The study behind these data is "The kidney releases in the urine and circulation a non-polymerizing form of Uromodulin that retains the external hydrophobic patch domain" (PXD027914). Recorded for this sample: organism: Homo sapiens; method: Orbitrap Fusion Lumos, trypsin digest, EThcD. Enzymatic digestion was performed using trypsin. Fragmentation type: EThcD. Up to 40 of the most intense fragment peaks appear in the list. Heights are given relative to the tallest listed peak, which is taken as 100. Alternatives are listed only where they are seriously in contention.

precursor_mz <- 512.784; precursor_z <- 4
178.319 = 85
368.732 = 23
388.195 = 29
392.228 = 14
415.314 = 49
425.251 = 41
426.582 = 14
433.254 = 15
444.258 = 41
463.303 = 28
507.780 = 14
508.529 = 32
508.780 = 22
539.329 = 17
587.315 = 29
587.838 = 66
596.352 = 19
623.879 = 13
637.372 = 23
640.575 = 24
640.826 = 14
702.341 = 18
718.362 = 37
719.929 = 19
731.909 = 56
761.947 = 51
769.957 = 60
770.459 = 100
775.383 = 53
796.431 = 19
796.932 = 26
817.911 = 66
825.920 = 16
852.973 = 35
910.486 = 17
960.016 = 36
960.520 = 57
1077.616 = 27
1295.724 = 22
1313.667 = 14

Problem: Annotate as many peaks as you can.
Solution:
y6	718.362
y7 +G	775.383
y7++	388.195
y15++	825.920
z5	587.315
z6 +D	702.341
z12	1313.667
z15++ +HPS	817.911
b10++	587.838
b10+++	392.228
b11++ +V	637.372
b11+++	425.251
b12+++ +G	444.258
c3 +RIK	415.314
c6++ +HPS	368.732
c7++ +E	433.254
c9++ +IV	539.329
c10++ +N	596.352
c13++ +VGD	731.909
c14++ +E	796.431
c15++ +I	852.973
c16++ +D	910.486
c17++ +V	960.016
precursor-NH3++++	508.529
precursor-NH3++++ isotope	508.780
c14++ isotope	796.932
c17++ isotope	960.520

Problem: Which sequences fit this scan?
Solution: RIKHPSEIVNVGDEIDVK (confidence 99%)

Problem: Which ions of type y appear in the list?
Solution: y6, y7 and y15.

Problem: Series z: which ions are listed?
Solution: z5, z6, z12 and z15.

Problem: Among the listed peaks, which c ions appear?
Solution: c3, c6, c7, c9, c10, c13, c14, c15, c16 and c17.